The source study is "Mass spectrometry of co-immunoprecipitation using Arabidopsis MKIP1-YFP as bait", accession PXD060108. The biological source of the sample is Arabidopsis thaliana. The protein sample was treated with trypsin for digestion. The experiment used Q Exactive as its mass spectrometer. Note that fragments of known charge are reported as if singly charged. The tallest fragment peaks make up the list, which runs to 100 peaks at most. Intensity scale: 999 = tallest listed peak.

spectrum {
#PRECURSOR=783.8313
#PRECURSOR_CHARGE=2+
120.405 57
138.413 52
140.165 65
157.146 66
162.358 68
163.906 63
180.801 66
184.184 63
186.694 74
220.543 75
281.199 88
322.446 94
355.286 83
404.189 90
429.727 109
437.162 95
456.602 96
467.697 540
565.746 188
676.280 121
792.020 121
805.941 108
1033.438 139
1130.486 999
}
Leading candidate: SAYDPDEIDEEQR (high, 90%)
PTMs: none
Monoisotopic mass: 1565.6482 Da
Precursor mass error: -0.1 ppm
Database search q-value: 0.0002
Neutral mass: 1565.648 Da
Matched peaks:
437.162  b4+
565.746  y9++
676.280  y5+
1033.438  y8+
1130.486  y9+